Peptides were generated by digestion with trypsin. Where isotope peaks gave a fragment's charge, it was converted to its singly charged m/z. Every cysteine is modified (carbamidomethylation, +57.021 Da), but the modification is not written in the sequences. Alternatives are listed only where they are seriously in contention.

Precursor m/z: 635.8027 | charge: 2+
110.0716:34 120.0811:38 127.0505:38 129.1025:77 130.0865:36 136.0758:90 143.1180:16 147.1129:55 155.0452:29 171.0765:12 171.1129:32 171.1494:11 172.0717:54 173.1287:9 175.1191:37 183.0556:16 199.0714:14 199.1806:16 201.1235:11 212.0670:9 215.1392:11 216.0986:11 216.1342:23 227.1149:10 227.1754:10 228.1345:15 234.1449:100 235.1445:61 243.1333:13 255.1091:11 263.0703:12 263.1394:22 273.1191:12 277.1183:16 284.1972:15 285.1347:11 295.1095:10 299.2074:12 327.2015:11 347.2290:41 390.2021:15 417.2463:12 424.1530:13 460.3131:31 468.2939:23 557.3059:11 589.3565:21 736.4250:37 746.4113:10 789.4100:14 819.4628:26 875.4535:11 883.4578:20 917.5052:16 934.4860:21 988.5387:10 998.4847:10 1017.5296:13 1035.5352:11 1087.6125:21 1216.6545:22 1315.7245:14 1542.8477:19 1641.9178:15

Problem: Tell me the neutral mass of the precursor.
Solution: By the relation M = (m/z − 1.00728) × 2, M is 1269.591 Da.

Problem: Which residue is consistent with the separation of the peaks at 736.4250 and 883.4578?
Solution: The spacing comes out at 147.0328. That corresponds to methionine (M) with oxidation, residue mass 147.0354.

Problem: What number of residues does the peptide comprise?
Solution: Its length is 11 residues.

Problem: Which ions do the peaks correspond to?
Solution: 147.1129 y1, 234.1449 y2, 347.2290 y3, 460.3131 y4, 589.3565 y5, 736.4250 y6, 883.4578 y7, 998.4847 y8, 172.0717 b2, 273.1191 b3, 129.1025 y1-18, 130.0865 y1-17, 216.1342 y2-18, 819.4628 y7-64, 934.4860 y8-64, 1035.5352 y9-64, 155.0452 b2-17, 255.1091 b3-18, 390.2021 internal-FEL, 424.1530 internal-M[+15.9949]FE, 120.0811 imm. F

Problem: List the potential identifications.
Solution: GNTDM[+15.9949]FELLSK [99%]

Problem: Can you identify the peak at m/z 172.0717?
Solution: Assignment for m/z 172.0717: b2, i.e. the first 2 residues (GN), charge 1+.

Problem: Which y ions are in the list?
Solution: y1, y2, y3, y4, y5, y6, y7 and y8.

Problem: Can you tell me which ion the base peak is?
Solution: The signal at m/z 234.1449 corresponds to y2, namely the last 2 residues (SK), charge 1+.

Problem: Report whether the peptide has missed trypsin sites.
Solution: None were missed.